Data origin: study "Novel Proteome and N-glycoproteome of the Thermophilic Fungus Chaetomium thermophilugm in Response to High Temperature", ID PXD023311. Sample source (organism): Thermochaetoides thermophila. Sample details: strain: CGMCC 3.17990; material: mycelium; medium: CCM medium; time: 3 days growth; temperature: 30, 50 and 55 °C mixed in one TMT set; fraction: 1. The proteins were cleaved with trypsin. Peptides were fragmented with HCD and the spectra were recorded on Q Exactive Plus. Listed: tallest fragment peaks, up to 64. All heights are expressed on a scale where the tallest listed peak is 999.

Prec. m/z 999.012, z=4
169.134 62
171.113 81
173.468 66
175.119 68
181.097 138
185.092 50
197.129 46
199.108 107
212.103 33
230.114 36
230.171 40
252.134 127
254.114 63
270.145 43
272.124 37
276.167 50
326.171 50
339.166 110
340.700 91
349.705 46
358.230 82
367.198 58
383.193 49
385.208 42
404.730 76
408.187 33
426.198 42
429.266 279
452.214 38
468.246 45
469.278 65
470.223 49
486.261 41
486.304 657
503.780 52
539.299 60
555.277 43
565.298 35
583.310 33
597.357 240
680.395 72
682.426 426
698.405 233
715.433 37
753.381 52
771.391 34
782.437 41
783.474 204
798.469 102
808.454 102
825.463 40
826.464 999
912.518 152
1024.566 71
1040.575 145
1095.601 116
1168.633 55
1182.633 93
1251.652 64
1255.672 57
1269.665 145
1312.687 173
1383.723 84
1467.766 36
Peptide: [TMT6plex]-QAPATQPTASSPTPSSITSPVEGSTAGSQQETPVPLTR, 99%
Modified residues: a TMT 6/10/11-plex tag on the N-terminus | Backbone bonds with an ion: 21 of 37 | Protein: Dihydrolipoamide acetyltransferase component of pyruvate dehydrogenase complex (CTHT_0009610, G0S0D3) | Order taken from the database: P3-A4, P7-T8, P12-T13, P14-T25, P33-V34, P35-L36
Peak assignments:
* 169.134 = PV-CO internal
* 171.113 = PT-CO internal
* 175.119 = y1+
* 181.097 = PT-H2O internal
* 185.092 = SP internal
* 197.129 = PV internal
* 199.108 = PT internal
* 212.103 = TQ-H2O internal
* 230.114 = TQ internal
* 230.171 = cleaved tag
* 252.134 = PAT-H2O internal
* 254.114 = SSP-H2O internal
* 270.145 = PAT internal
* 272.124 = SSP internal
* 276.167 = y2+
* 326.171 = PVE internal
* 358.230 = b1+
* 383.193 = SPTP internal
* 385.208 = PSSI internal
* 429.266 = b2+
* 469.278 = y4-NH3+
* 470.223 = PTPSS internal
* 486.304 = y4+
* 583.310 = PTPSSI internal
* 597.357 = b4+
* 680.395 = b5-H2O+
* 682.426 = y6+
* 698.405 = b5+
* 783.474 = y7+
* 798.469 = a6+
* 808.454 = b6-H2O+
* 826.464 = b6+
* 912.518 = y8+
* 1024.566 = b8+
* 1040.575 = y9+
* 1095.601 = b9+
* 1168.633 = y10+
* 1182.633 = b10+
* 1251.652 = b11-H2O+
* 1255.672 = y11+
* 1269.665 = b11+
* 1312.687 = y12+
* 1383.723 = y13+
* 1467.766 = b13+